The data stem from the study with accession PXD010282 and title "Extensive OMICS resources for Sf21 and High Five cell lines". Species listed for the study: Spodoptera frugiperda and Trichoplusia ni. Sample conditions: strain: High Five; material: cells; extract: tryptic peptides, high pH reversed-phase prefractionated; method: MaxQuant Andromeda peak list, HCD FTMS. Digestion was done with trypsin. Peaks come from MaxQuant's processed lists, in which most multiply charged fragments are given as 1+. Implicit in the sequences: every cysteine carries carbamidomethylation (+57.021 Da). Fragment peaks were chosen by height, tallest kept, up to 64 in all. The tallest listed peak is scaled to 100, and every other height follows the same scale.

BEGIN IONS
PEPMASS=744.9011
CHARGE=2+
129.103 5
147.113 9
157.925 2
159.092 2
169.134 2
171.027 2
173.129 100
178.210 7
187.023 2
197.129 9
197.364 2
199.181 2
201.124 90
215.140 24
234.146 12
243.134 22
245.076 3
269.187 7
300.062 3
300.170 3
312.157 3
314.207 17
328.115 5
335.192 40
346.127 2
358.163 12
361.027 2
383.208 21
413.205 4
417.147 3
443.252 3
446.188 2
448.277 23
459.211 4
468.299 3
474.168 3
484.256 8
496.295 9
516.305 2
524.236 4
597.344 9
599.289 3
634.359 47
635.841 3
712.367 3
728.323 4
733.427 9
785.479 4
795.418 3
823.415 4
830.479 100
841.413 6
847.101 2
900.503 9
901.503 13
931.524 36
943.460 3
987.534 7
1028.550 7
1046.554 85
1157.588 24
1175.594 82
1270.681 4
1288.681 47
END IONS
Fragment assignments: 129.103 [y1-18]; 147.113 [y1]; 159.092 [W immonium]; 169.134 [int(PV-28)]; 173.129 [a2]; 197.129 [int(PV)]; 201.124 [b2]; 215.140 [int(IT)]; 234.146 [y2]; 243.134 [int(LE)]; 245.076 [int(ED)]; 300.170 [int(WI)]; 314.207 [b3]; 328.115 [int(EDT-18)]; 335.192 [y3]; 346.127 [int(EDT)]; 358.163 [int(LED)]; 383.208 [int(PVW)]; 413.205 [int(DTPV)]; 443.252 [b4]; 448.277 [y4]; 459.211 [int(LEDT)]; 484.256 [int(TPVW)]; 496.295 [int(PVWI)]; 597.344 [int(PVWIT)]; 634.359 [y5]; 635.841 [y11-18(2+)]; 733.427 [y6]; 830.479 [y7]; 931.524 [y8]; 1028.550 [y9-18]; 1046.554 [y9]; 1157.588 [y10-18]; 1175.594 [y10]; 1270.681 [y11-18]; 1288.681 [y11]
Putative peptide: SLLEDTPVWITSK
Confidence: secure, 99%
Chemical formula: C68H109N15O22; Calculated mass: 1487.7872 Da; Intensity explained: 89%; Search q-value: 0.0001; Protein match: Uncharacterized protein LOC113498627 (LOC113498627, A0A7E5W1L2); Protein positions: 1172-1184; Organism: Trichoplusia ni; Stretches of unproven order: S1-L2